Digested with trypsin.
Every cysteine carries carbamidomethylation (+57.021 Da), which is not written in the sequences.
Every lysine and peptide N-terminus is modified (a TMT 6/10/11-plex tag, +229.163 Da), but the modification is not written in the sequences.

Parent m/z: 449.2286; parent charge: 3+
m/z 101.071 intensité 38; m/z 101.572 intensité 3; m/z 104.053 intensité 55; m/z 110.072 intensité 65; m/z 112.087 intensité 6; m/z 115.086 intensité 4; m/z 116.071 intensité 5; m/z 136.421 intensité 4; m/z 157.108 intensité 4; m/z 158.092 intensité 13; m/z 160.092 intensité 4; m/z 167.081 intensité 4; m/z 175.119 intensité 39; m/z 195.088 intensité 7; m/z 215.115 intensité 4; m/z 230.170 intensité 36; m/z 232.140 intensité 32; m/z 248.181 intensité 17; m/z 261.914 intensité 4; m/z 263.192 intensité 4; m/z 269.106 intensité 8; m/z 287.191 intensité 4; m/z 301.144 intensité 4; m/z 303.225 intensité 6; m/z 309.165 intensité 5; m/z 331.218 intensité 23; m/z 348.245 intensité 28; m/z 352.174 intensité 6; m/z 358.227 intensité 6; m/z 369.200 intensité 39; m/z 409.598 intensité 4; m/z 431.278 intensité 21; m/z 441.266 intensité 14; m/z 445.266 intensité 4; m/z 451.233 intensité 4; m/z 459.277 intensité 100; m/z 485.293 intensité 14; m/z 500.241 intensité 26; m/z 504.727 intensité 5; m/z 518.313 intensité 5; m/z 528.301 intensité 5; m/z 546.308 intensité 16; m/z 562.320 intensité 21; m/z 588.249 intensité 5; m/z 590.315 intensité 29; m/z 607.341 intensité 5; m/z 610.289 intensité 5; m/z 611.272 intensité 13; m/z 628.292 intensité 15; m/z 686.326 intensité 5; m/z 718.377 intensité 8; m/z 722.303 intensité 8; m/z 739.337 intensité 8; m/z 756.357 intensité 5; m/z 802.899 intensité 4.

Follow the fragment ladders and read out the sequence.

With m/z 449.2286 and charge 3+, the precursor has a neutral mass of 1344.664 Da.

The y series goes from the C-terminus, and its starting value is water plus a proton (19.018):
y1 175.119: +156.101 = R
y2 232.140: +57.021 = G
y3 369.200: +137.060 = H
y4 500.241: +131.041 = M
y5 628.292: +128.051 = Q
y6 756.357: +128.065 = Q
MH+ minus the last y ion: 589.31 = a gap, not read here

b-ion ladder, read starting at the N-terminus, from a single proton (1.007):
b1 331.218: +330.211 = T with the terminal +229.16
b2 459.277: +128.059 = Q
b3 590.315: +131.038 = M
b4 718.377: +128.062 = Q

The match is TQMQQMHGR (calculated mass 1344.659 Da).

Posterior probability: 0.99
Peak labels: Imm-Q = 101.071 | Imm-M = 104.053 | Imm-H = 110.072 | Imm-R-17 = 112.087 | y1-18 = 157.108 | y1-17 = 158.092 | y1 = 175.119 | HG internal = 195.088 | y2-17 = 215.115 | whole tag = 230.170 | y2 = 232.140 | MH internal = 269.106 | a1 = 303.225 | b1 = 331.218 | y3-17 = 352.174 | y3 = 369.200 | a2 = 431.278 | b2-18 = 441.266 | b2 = 459.277 | y4 = 500.241 | a3 = 562.320 | b3 = 590.315 | y5-17 = 611.272 | y5 = 628.292 | b4 = 718.377 | y6-17 = 739.337 | y6 = 756.357